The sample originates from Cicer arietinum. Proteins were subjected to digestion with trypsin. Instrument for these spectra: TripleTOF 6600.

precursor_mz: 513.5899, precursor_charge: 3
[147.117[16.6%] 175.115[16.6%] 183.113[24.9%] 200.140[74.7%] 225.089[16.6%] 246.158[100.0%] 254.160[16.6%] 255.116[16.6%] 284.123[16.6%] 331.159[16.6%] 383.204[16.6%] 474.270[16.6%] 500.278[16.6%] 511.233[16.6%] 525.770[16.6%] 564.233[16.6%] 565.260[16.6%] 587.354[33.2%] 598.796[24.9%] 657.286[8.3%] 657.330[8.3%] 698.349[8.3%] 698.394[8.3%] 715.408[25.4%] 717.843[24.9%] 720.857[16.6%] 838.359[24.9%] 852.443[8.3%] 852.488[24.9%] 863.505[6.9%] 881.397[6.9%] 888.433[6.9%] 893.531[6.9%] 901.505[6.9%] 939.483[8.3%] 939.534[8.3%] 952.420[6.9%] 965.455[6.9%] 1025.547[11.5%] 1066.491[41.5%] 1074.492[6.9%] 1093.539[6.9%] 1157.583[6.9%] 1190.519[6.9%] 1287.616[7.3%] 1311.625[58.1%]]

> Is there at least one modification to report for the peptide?
Modifications to report: none.

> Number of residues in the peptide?
The peptide has 13 residues.

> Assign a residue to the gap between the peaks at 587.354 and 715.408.
The separation is 128.054, consistent with glutamine (Q) at residue mass 128.059.

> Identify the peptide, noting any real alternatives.
NIDEQSHQLIDAR - 0.99

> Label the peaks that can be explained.
y2 at 246.158; y4 at 474.270; y5 at 587.354; y6 at 715.408; y8 at 939.483; y10^2+ at 598.796; y11 at 1311.625; b8 at 952.420; y6-17 at 698.394; y9-17^2+ at 525.770; a2 at 200.140

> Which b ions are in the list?
b8.